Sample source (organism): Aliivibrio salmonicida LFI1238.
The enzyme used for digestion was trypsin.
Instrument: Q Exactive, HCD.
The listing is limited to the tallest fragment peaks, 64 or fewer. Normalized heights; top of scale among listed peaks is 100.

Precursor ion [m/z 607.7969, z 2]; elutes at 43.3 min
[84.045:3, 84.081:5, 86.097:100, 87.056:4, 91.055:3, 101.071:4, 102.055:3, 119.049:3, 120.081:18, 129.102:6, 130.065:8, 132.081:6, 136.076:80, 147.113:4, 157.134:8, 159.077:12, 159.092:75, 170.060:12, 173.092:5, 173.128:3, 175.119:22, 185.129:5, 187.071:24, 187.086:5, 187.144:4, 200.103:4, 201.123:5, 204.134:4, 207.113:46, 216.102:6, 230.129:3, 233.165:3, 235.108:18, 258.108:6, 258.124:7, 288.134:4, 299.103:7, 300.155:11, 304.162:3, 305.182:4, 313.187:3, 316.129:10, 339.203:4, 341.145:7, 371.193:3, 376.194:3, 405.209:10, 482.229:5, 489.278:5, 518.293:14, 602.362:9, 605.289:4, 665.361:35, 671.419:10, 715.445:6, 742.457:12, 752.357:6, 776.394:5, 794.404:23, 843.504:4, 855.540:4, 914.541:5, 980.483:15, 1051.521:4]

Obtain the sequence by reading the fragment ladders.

The uncharged mass of the precursor at m/z 607.7969 (2+) is 1213.579 Da.

y-ion ladder, read starting at the C-terminus, from H2O plus a proton (19.018):
y1 175.119: +156.101 = R
y2 304.162: +129.043 = E
y3 405.209: +101.047 = T
y4 518.293: +113.084 = L/I
y5 665.361: +147.068 = F
y6 794.404: +129.043 = E
y7 980.483: +186.079 = W
y8 1051.521: +71.038 = A
From the end of the y ladder to the whole peptide (MH+): 163.07 = Y

The peptide matched here is YAWEFLTER; its mass is calculated as 1213.577 Da. The mass differences alone cannot distinguish L from I.

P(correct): 0.99
Assigned peaks: 175.119 -> y1 | 304.162 -> y2 | 405.209 -> y3 | 518.293 -> y4 | 665.361 -> y5 | 794.404 -> y6 | 980.483 -> y7 | 1051.521 -> y8 | 235.108 -> b2 | 776.394 -> y6-18 | 482.229 -> y7-17^2 | 207.113 -> a2 | 230.129 -> int AW-28 | 258.124 -> int AW | 288.134 -> int WE-28 | 316.129 -> int WE | 84.045 -> imm. E-18 | 86.097 -> imm. L/I | 102.055 -> imm. E | 120.081 -> imm. F | 136.076 -> imm. Y | 159.092 -> imm. W